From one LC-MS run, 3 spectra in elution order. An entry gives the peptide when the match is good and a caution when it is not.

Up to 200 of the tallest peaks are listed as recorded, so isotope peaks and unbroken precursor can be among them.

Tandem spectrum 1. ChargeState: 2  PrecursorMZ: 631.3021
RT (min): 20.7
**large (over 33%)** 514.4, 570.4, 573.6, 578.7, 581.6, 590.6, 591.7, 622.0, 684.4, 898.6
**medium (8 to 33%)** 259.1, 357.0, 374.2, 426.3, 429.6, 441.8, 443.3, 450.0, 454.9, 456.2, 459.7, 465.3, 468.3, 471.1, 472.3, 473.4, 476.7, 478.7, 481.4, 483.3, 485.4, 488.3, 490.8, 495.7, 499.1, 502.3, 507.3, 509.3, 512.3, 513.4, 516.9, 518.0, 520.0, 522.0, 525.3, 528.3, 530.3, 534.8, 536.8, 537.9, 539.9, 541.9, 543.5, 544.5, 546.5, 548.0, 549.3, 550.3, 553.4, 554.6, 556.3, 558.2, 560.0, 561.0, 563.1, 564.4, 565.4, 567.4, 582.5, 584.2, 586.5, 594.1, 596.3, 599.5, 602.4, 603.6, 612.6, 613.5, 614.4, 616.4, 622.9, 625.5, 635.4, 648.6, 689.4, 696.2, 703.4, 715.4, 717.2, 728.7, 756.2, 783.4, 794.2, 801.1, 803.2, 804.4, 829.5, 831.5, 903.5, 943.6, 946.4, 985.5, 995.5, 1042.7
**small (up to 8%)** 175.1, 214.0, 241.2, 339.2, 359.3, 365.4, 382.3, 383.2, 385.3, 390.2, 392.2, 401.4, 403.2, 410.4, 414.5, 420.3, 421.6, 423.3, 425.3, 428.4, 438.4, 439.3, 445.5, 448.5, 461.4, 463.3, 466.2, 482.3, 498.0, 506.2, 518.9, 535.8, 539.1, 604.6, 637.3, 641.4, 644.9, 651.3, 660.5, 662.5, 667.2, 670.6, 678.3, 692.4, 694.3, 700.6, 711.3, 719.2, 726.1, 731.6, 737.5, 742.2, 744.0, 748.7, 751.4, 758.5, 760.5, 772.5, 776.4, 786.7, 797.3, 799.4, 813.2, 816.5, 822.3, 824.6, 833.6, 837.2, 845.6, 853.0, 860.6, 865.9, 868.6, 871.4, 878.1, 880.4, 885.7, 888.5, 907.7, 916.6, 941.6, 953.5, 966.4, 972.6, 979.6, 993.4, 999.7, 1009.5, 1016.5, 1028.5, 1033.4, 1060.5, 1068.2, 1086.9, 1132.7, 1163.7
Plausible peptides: no peptide assigned

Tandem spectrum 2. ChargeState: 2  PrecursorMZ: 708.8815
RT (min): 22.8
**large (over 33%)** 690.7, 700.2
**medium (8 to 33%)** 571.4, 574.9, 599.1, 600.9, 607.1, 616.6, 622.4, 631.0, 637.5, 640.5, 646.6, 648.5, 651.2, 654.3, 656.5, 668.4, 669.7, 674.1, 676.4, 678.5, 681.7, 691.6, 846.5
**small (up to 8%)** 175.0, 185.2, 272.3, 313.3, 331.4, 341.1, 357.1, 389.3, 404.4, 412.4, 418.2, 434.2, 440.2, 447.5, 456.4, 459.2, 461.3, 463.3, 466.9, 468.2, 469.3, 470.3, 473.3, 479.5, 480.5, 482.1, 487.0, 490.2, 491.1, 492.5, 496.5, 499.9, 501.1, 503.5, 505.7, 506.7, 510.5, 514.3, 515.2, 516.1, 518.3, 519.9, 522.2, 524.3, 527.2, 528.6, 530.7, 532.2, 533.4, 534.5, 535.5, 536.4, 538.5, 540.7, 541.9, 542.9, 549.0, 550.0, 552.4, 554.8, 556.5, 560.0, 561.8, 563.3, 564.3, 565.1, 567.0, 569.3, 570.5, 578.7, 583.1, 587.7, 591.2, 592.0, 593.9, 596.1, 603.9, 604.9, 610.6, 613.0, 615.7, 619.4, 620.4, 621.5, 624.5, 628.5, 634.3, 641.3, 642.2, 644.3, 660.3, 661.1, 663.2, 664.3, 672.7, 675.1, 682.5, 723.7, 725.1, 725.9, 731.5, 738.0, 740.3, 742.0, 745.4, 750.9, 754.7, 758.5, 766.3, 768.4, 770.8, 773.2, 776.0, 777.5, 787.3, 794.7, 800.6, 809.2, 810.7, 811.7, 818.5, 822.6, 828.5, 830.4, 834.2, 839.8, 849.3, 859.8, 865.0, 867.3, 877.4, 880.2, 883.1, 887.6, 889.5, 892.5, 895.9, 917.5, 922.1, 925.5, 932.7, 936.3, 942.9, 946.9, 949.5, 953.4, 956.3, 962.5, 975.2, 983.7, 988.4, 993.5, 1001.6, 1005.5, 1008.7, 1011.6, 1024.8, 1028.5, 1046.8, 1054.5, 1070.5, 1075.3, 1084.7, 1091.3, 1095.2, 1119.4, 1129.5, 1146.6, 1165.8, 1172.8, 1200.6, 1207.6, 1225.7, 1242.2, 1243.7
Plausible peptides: {"RLVSDDRADTLR": "toss-up"}
Peaks accounted for: 389.3 is y3+, 456.4 is b4+, 571.4 is b5+, 631.0 is y11++, 668.4 is b6-H2O+, 700.2 is parent-H2O++, 731.5 is y6+, 846.5 is y7+, 1028.5 is b9+

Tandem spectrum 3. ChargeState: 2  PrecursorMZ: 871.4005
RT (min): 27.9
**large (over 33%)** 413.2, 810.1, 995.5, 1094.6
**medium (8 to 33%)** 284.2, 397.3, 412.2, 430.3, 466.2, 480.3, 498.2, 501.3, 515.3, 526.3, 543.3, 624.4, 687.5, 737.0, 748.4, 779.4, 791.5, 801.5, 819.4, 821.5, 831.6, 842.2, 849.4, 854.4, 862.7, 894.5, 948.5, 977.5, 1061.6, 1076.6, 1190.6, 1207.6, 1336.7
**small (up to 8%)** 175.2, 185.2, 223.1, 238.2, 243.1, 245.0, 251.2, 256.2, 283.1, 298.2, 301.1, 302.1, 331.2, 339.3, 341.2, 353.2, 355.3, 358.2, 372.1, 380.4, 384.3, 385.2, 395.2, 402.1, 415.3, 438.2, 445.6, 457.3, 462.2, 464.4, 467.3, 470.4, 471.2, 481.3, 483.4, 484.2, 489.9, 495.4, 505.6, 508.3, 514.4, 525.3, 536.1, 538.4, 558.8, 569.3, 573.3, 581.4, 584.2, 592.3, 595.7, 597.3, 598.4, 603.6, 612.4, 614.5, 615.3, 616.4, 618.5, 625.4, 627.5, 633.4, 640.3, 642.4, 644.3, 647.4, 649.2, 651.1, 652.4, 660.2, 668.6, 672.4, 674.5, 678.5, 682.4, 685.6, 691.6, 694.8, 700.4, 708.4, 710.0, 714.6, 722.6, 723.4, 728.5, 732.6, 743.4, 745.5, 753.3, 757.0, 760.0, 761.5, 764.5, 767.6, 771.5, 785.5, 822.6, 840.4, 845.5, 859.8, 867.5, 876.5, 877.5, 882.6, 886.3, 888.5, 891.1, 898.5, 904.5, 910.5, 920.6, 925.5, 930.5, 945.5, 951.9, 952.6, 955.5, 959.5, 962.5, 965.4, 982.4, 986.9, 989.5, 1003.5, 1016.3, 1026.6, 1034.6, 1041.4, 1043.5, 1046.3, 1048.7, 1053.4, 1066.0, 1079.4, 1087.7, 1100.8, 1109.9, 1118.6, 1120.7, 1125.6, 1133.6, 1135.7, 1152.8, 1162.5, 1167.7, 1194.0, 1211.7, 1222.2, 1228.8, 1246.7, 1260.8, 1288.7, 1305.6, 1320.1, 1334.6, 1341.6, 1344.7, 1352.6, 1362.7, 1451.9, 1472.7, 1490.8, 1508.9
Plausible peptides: unidentified

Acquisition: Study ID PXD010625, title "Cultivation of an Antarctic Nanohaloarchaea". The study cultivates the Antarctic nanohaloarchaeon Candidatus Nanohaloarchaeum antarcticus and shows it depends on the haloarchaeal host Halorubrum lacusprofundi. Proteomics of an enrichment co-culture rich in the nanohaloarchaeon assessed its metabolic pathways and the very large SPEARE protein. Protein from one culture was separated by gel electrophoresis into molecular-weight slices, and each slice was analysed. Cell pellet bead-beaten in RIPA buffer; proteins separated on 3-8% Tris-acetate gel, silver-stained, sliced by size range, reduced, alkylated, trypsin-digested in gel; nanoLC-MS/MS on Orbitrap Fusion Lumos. The sample: run type: fraction series; organism: Candidatus Nanohaloarchaeum antarcticus with Halorubrum lacusprofundi (enrichment co-culture); material: cells (whole cell protein extract); extract: SDS-PAGE gel slice, in-gel trypsin digest; fraction: gel slice 95-175 kDa. The proteins were cleaved with trypsin. Which instrument? Orbitrap Fusion Lumos. Low-resolution MS/MS; allow 0.5 m/z on fragment masses.